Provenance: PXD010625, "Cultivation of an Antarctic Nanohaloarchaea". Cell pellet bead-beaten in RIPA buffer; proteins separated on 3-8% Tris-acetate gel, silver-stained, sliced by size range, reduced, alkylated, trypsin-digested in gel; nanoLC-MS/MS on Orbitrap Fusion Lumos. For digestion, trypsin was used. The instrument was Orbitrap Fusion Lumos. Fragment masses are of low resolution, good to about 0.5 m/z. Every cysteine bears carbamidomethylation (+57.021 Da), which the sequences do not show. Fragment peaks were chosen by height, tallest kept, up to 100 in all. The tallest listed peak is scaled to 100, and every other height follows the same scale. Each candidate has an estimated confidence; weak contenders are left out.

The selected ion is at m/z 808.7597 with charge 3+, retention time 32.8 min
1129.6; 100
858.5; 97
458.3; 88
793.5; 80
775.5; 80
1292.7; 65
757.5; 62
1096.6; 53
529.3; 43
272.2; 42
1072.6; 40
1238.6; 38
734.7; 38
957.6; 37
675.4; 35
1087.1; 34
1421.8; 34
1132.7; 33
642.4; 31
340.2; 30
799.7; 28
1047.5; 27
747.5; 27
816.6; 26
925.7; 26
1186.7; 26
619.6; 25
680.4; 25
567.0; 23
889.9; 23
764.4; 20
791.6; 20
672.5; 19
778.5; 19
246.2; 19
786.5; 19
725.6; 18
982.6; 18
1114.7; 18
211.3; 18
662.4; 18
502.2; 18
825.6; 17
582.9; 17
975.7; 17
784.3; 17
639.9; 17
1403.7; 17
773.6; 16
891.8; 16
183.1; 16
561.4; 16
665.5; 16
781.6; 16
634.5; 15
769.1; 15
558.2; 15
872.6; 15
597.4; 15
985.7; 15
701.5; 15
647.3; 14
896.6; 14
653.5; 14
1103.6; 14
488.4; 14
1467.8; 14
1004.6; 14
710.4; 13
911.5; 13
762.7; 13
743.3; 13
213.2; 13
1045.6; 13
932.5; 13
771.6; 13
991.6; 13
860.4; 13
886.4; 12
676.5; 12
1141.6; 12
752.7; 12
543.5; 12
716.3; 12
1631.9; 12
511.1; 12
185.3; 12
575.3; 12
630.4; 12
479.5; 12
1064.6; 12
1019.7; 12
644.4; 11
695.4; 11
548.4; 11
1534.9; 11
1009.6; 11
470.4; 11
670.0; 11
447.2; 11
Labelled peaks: 246.2: y2, 458.3: y4, 529.3: y5, 642.4: y6, 757.5: y7, 858.5: y8, 957.6: y9, 479.5: y9 2+, 1072.6: y10, 1129.6: y11, 1292.7: y12, 1421.8: y13, 1534.9: y14, 1631.9: y15, 816.6: y15 2+, 680.4: b6, 793.5: b7, 1132.7: b10, 567.0: b10 2+, 1467.8: b13, 734.7: b13 2+, 1403.7: y13-H2O, 183.1: b2-H2O, 662.4: b6-H2O, 1114.7: b10-H2O, 725.6: b13-H2O 2+, 825.6: b15-H2O 2+
Likeliest peptide: EAIKHTIPLEYGDVTDIAPDVK
How sure: very high
PTMs: none; Theoretical neutral mass: 2423.2584 Da; Mass error: -0.5 ppm; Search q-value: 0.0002; Neutral mass: 2423.257 Da; Order not fixed by the main ion series: E1-T6, P19-D20, V21-K22